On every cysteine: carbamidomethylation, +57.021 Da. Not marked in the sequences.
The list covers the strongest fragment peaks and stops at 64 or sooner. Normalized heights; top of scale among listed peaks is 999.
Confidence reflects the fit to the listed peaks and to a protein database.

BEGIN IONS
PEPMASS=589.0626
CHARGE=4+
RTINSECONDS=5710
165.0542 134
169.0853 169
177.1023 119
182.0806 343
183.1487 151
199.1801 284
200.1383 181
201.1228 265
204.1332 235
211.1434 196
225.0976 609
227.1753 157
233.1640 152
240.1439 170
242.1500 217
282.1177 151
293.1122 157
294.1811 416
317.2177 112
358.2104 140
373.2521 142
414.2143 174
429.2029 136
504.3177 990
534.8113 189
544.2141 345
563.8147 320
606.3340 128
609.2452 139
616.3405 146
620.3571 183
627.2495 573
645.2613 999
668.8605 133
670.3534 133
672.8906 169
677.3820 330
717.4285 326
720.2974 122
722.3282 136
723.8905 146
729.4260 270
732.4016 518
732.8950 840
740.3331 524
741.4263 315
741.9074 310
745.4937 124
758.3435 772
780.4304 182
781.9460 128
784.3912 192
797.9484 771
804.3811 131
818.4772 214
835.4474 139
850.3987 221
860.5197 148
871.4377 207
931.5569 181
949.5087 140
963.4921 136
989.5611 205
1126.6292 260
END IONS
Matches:
1) SHGFDTLLQNLHEDLKPLFK isolated at M+1, 90%
PTMs: none | Chemical formula: C108H166N28O31 | Theoretical neutral mass: 2351.2274 Da | Share of listed intensity explained: 64% | Cleavages seen: 15 of 19 | Protein: Tumor necrosis factor alpha-induced protein 2 (TNFAIP2, Q03169) | Protein's organism: Homo sapiens | Measured neutral mass: 2352.221 Da (M+1 peak) | Stretches of unproven order: S1-H2, F4-D5, L15-K16, F19-K20
Peaks accounted for: 294.18: y2 | 204.13: y3 2+ | 504.32: y4 | 745.49: y6 | 373.25: y6 2+ | 860.52: y7 | 989.56: y8 | 1126.63: y9 | 563.81: y9 2+ | 620.36: y10 2+ | 677.38: y11 2+ | 797.95: y13 2+ | 225.10: b2 | 282.12: b3 | 544.21: b5 | 645.26: b6 | 758.34: b7 | 871.44: b8 | 804.38: b14 2+ | 668.86: y11-NH3 2+ | 732.40: y12-H2O 2+ | 732.90: y12-NH3 2+ | 627.25: b6-H2O | 740.33: b7-H2O | 183.15: internal-PL-CO | 199.18: internal-LL-CO | 211.14: internal-PL | 227.18: internal-LL | 242.15: internal-LQ | 358.21: internal-PLF

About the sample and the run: Source species: Homo sapiens. The sample: material: lung tissue; clinical group: adjacent non-malignant lung tissue; method: nanoLC-MS/MS, Q Exactive Plus, data-dependent, label-free. Digest: trypsin. Tandem mass spectra were obtained by HCD.